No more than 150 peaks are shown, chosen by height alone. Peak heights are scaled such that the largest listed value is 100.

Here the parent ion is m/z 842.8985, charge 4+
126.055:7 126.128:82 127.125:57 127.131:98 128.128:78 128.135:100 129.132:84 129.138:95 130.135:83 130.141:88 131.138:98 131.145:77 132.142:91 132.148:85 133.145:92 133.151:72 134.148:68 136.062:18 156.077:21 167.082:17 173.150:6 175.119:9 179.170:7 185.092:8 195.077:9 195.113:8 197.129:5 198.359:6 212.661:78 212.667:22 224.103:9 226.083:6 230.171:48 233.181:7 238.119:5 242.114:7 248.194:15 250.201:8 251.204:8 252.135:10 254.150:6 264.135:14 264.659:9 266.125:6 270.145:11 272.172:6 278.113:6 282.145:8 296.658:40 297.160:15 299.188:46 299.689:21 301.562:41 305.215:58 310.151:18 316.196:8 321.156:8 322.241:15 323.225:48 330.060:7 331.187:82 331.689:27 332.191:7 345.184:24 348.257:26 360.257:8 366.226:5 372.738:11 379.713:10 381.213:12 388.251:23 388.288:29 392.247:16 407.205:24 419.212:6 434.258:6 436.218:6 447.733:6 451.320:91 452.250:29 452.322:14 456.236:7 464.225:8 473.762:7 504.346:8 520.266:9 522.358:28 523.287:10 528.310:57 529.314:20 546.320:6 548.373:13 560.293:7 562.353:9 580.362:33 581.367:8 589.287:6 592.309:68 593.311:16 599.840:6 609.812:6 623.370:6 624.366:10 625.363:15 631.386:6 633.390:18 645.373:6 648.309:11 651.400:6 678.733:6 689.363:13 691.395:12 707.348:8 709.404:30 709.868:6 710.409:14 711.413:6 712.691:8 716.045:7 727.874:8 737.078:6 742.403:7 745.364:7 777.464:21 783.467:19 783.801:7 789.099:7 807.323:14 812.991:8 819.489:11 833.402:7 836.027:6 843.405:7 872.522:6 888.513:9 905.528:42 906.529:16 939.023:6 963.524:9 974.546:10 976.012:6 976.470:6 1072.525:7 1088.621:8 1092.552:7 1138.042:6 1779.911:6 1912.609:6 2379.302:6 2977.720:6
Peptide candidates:
1) [+304.2071]-M[+15.9949]AS[+79.9663]PPPSGPPSAAHTPFHQS[+79.9663]PVEEK[+304.2071] isolated at M+1: high
Elemental formula: C130[13C]14H223N33[15N]4O49P2S
Explained intensity: 58%
Protein match: Microtubule-associated protein 1A (Map1a, Q9QYR6)
Residues: 989-1013
Stretches of unproven order: S3-Q19, P21-V22
Fragment matches: 128.135 -> tag reporter | 127.131 -> tag reporter | 131.138 -> tag reporter | 129.138 -> tag reporter | 133.145 -> tag reporter | 451.320 -> y1 | 132.142 -> tag reporter | 130.141 -> tag reporter | 132.148 -> tag reporter | 129.132 -> tag reporter | 130.135 -> tag reporter | 126.128 -> tag reporter | 128.128 -> tag reporter | 131.145 -> tag reporter | 133.151 -> tag reporter | 134.148 -> tag reporter | 592.309 -> b3-H3PO4 | 305.215 -> cleaved tag | 127.125 -> tag reporter | 905.528 -> y5 | 580.362 -> y2 | 709.404 -> y3 | 452.250 -> b1 | 407.205 -> internal AHTP | 310.151 -> internal AHT | 593.311 -> b3-H3PO4 isotope | 906.529 -> y5 isotope | 452.322 -> y1 isotope | 710.409 -> y3 isotope | 264.135 -> internal PPS-H2O | 689.363 -> b4-H3PO4 | 691.395 -> y3-H2O | 252.135 -> internal GPP | 974.546 -> y6-H3PO4 | 523.287 -> b2 | 224.103 -> internal PSG-H2O | 562.353 -> y2-H2O | 464.225 -> internal PSAAH | 581.367 -> y2 isotope | 282.145 -> internal PPS | 833.402 -> y11-NH3++ | 742.403 -> y10-H3PO4++ | 1072.525 -> y6 | 242.114 -> internal PSG | 711.413 -> y3 2nd isotope | 976.012 -> y15-H3PO4++ | 436.218 -> internal PPPSG

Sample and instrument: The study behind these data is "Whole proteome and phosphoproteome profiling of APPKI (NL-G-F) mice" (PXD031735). Origin (species): Mus musculus. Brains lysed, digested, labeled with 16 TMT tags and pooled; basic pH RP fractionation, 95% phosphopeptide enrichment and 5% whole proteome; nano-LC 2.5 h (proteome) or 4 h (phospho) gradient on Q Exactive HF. Sample conditions: material: brain. Proteolysis was carried out with trypsin. Instrument: Q Exactive HF (fragmentation by HCD).